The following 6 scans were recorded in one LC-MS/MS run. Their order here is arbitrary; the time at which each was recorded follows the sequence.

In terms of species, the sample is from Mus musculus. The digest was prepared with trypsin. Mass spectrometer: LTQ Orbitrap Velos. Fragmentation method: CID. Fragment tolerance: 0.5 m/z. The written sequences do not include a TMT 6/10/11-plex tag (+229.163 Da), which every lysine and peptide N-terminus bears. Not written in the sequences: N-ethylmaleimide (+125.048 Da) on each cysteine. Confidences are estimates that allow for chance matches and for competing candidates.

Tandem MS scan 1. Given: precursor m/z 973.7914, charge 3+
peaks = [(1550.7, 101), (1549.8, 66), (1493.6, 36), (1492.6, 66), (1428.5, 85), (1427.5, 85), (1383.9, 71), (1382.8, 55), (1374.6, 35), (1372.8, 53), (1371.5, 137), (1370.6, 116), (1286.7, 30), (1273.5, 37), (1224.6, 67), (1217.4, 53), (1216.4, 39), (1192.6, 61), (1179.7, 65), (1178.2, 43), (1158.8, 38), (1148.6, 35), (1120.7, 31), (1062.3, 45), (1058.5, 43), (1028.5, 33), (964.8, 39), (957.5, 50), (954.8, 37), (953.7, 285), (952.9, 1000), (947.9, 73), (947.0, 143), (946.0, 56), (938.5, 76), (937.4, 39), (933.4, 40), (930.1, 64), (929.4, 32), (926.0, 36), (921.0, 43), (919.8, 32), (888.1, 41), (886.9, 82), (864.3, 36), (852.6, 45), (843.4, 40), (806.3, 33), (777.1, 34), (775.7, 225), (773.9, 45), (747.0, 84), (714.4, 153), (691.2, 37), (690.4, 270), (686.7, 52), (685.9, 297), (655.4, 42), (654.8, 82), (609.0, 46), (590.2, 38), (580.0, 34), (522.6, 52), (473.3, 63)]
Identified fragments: 864.3 (y7), 1062.3 (y9 +PT), 1216.4 (y11 +PG), 1273.5 (y12 +G), 1370.6 (y13 +P), 685.9 (y13^2), 1427.5 (y14 +G), 714.4 (y14^2), 806.3 (y16^2 +AL), 938.5 (b5), 1179.7 (b7 +LQ), 654.8 (b8^2 +E), 690.4 (b9^2 +A), 747.0 (b10^2 +L), 1549.8 (b11 +G), 775.7 (b11^2), 852.6 (b13^2 +PG), 1028.5 (b17^2), 1428.5 (y14 M+1)
Possible peptides:
#1 THCLELQEALGPGPGPTSDDGCSR - high, 99%
tR = 60.0 min

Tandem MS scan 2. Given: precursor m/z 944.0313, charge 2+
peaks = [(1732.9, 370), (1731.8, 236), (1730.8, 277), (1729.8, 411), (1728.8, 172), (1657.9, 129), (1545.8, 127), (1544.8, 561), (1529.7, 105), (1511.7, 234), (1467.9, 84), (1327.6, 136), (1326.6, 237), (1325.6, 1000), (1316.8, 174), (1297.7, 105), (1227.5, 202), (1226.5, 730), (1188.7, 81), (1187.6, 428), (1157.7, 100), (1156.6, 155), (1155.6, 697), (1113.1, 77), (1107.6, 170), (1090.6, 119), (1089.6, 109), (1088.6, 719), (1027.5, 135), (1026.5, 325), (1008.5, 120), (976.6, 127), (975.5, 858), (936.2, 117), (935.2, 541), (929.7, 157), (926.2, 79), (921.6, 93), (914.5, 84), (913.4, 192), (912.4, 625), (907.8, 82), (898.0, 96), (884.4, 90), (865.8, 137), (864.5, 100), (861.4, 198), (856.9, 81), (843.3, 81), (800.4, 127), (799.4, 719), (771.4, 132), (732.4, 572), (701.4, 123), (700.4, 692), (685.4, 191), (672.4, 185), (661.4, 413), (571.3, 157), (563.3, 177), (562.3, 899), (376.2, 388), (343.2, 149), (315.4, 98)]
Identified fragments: 376.2 (y1 +K), 562.3 (y2 +W), 661.4 (y3 +V), 732.4 (y4 +A), 861.4 (y5 +E), 975.5 (y6 +N), 1088.6 (y7 +I), 1187.6 (y8 +V), 1316.8 (y9 +E), 1544.8 (y10 +C), 343.2 (b1 +I), 571.3 (b2 +C), 700.4 (b3 +E), 799.4 (b4 +V), 912.4 (b5 +I), 1026.5 (b6 +N), 1155.6 (b7 +E), 1226.5 (b8 +A), 1325.6 (b9 +V), 1511.7 (b10 +W), 1008.5 (b6-H2O), 672.4 (a3), 771.4 (a4), 884.4 (a5), 1297.7 (a9), 935.2 (parent-H2O^2), 563.3 (y2 M+1), 701.4 (b3 M+1), 800.4 (b4 M+1), 913.4 (b5 M+1), 976.6 (y6 M+1), 1027.5 (b6 M+1), 1089.6 (y7 M+1), 1156.6 (b7 M+1), 1188.7 (y8 M+1), 1227.5 (b8 M+1), 1326.6 (b9 M+1), 1545.8 (y10 M+1)
Possible peptides:
#1 ICEVINEAVWK - high, 99%
tR = 110.6 min

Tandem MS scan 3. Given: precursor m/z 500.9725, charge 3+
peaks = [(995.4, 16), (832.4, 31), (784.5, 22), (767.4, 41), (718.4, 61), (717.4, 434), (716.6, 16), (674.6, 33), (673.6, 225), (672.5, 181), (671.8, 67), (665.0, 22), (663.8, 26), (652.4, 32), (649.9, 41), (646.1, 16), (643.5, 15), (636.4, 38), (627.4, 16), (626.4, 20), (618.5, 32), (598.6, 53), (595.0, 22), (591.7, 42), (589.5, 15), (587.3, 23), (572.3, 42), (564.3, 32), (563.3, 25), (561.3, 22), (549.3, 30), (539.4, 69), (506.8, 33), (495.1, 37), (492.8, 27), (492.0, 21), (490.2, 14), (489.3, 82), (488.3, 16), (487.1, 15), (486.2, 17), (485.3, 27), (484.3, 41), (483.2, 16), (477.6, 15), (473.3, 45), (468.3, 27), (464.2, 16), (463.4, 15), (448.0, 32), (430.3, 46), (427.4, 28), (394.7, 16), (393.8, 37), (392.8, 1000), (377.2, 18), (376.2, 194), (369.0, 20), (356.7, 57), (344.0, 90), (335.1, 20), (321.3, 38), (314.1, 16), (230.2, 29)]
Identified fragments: 376.2 (y1 +K), 489.3 (y2 +I), 717.4 (y3 +C), 832.4 (y4 +D), 473.3 (y5^2 +L), 784.5 (b5), 392.8 (b5^2), 506.8 (b6^2 +C), 563.3 (b7^2 +I), 468.3 (b2-NH3), 539.4 (b3-NH3), 377.2 (y1 M+1), 490.2 (y2 M+1), 718.4 (y3 M+1)
Possible peptides:
#1 RVALDCIK - high, 99%
tR = 35.5 min

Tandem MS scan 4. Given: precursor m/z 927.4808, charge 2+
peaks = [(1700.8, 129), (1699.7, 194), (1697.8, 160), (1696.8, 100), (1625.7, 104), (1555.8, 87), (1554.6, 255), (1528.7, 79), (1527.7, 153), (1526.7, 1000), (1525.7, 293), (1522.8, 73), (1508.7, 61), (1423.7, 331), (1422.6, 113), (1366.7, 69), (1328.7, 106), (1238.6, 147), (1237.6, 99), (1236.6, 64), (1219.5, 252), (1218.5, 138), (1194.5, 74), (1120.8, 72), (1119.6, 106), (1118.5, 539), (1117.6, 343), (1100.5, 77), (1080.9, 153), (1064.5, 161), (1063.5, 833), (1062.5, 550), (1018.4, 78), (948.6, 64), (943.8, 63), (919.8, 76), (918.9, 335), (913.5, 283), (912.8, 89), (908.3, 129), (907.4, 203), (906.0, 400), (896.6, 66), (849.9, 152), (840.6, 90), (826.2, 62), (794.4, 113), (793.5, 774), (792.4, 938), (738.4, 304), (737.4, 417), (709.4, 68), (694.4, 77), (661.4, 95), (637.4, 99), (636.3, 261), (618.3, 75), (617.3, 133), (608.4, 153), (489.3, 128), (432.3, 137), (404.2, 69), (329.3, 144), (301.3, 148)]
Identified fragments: 661.4 (y7), 792.4 (y8 +M), 907.4 (y9 +D), 1117.6 (y11 +PL), 1218.5 (y12 +T), 1422.6 (y14 +GF), 301.3 (b1 +A), 432.3 (b2 +M), 489.3 (b3 +G), 636.3 (b4 +F), 737.4 (b5 +T), 1062.5 (b8 +PLD), 1100.5 (y11-NH3), 608.4 (a4), 709.4 (a5), 918.9 (parent-H2O^2), 637.4 (b4 M+1), 908.3 (y9 M+1)
Possible peptides:
#1 AMGFTPLDMGSLASAR - high, 99%
tR = 85.0 min

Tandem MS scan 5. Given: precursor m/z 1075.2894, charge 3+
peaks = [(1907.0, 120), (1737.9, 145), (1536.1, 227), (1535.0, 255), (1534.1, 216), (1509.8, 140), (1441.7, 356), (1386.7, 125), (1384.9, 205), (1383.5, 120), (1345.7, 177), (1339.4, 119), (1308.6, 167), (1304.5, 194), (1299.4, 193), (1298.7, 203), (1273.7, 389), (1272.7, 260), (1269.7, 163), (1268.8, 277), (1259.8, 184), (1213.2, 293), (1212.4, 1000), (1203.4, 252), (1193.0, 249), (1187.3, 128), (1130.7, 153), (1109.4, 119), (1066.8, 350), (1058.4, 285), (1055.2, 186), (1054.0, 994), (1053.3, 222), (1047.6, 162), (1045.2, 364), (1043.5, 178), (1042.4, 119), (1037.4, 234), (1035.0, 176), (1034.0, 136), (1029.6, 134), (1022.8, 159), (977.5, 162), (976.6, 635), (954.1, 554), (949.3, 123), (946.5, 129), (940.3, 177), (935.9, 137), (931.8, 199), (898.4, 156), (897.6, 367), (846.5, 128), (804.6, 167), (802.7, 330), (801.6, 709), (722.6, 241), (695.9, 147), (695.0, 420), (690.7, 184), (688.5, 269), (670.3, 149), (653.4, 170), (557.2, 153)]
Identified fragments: 1130.7 (y6), 1345.7 (y9 +SGA), 804.6 (y11^2 +VY), 1907.0 (y14 +AVE), 954.1 (y14^2), 1212.4 (y19^2), 1268.8 (y20^2 +L), 1384.9 (y22^2 +TM), 1441.7 (y23^2 +I), 688.5 (b4), 801.6 (b5 +L), 695.0 (b11^2), 940.3 (b15^2), 1047.6 (b18^2 +SGA), 1259.8 (y20-H2O^2), 846.5 (y3 or y20^3), 802.7 (b5 M+1)
Possible peptides:
#1 IITMLPSSMNAVEVYSGANGILKK - high, 99%
tR = 125.0 min

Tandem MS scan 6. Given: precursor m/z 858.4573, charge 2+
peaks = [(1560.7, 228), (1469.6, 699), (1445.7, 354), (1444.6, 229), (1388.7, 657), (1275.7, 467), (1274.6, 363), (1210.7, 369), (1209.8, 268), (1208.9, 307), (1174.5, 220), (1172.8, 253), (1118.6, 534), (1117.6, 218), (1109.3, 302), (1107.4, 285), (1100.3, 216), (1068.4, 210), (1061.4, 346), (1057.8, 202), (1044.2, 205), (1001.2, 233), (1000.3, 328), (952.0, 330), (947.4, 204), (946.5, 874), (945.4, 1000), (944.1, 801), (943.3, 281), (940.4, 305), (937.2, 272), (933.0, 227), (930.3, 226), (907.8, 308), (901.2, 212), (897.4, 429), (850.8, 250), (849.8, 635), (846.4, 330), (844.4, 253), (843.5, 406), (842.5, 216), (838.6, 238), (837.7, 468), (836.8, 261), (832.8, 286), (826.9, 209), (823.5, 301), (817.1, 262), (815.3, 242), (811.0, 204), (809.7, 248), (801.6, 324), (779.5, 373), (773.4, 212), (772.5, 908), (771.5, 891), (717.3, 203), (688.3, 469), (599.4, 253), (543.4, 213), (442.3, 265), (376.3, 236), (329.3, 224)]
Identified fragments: 599.4 (y4), 945.4 (y7 +TMN), 1274.6 (y10 +TLD), 329.3 (b1 +V), 442.3 (b2 +L), 543.4 (b3 +T), 771.5 (b5 +LD), 1117.6 (b8 +TMN), 849.8 (parent-H2O^2)
Possible peptides:
#1 VLTLDTMNPCVR - high, 98%
tR = 81.7 min